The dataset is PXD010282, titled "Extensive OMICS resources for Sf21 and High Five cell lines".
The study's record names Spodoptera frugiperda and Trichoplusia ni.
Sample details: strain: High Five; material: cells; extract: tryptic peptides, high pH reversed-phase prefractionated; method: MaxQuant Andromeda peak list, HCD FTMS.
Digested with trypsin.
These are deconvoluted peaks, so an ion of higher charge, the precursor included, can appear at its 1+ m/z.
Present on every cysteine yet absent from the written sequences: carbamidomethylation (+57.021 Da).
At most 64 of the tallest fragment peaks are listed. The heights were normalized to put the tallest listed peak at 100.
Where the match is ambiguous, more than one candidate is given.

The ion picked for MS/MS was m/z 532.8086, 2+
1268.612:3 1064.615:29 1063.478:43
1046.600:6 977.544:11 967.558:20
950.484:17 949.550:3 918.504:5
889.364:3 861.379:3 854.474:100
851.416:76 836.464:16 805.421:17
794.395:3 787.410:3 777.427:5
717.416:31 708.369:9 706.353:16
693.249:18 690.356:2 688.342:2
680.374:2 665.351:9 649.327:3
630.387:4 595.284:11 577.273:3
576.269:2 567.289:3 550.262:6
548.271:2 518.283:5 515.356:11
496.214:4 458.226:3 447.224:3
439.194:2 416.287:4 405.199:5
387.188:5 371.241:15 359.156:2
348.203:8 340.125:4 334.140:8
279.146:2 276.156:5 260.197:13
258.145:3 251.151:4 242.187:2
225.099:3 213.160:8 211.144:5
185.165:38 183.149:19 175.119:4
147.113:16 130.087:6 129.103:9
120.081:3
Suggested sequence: PLHSDVGVLK, very high, 99%
PTMs: none
Chemical formula: C48H81N13O14
Monoisotopic mass: 1063.6026 Da
Explained intensity: 59%
Backbone bonds with an ion: 9 of 9
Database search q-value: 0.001
Precursor neutral mass: 1063.603 Da
Peptide ends: one end was not made by the enzyme
Peak annotations: 854.474 is y8, 185.165 is VL-CO internal, 717.416 is y7, 1064.615 is parent, 967.558 is y9, 183.149 is a2, 805.421 is b8, 706.353 is b7, 836.464 is y8-H2O, 147.113 is y1, 260.197 is y2, 515.356 is y5, 129.103 is y1-H2O, 348.203 is b3, 213.160 is VL internal, 130.087 is y1-NH3, 550.262 is b5, 777.427 is a8, 918.504 is b9, 211.144 is b2, 251.151 is LH internal, 630.387 is y6, 416.287 is y4, 340.125 is HSD internal, 649.327 is b6, 787.410 is b8-H2O, 949.550 is y9-H2O, 225.099 is HS internal, 359.156 is SDVG internal, 688.342 is b7-H2O, 242.187 is y2-H2O, 439.194 is HSDV internal